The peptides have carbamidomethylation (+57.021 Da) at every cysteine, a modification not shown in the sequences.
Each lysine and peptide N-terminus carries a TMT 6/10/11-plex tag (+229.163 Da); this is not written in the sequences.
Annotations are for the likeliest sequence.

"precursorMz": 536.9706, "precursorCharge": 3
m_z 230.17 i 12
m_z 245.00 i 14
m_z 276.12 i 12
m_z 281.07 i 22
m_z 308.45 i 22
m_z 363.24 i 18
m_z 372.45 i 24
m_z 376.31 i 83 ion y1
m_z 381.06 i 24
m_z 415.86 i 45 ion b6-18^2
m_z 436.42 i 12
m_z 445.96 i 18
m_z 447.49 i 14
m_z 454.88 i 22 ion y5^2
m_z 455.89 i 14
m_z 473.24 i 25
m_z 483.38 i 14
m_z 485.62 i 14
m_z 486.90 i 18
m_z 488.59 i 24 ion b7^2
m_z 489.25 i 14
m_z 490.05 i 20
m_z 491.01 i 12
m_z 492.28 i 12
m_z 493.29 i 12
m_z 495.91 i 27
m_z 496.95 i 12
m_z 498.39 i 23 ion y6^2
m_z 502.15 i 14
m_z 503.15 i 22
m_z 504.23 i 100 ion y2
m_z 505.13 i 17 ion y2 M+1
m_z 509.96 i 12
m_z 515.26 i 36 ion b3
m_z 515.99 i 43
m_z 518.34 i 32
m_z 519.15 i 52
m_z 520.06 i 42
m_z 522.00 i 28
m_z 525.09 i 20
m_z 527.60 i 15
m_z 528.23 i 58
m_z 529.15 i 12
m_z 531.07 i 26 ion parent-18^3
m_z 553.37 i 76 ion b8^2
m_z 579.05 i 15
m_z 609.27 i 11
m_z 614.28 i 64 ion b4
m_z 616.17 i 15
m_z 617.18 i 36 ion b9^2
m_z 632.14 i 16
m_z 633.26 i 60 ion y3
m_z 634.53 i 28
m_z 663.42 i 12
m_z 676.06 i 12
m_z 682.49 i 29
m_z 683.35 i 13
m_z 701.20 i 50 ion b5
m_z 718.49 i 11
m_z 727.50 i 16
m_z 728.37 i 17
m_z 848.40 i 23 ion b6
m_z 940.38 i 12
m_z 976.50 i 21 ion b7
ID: VDAVSFQEQK
Assignment confidence: high, 99%
Runners-up: none
Modified residues: only the fixed ones
Formula: C66[13C]8H119N15[15N]2O22
Theoretical neutral mass: 1607.8925 Da
Error: -1.5 ppm
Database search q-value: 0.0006
Taxon: Paratrimastix pyriformis
Neutral mass: 1607.890 Da
Residues the ladder does not order: V1-A3

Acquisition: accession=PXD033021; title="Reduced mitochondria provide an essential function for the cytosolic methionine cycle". Taxonomy: Paratrimastix pyriformis. Experimental condition: material: cells; tmt channels: differential centrifugation subcellular fractions (LOPIT). Cleavage enzyme: trypsin. These are CID spectra acquired on Orbitrap Fusion. Fragments were measured at unit resolution, so match them within 0.5 m/z.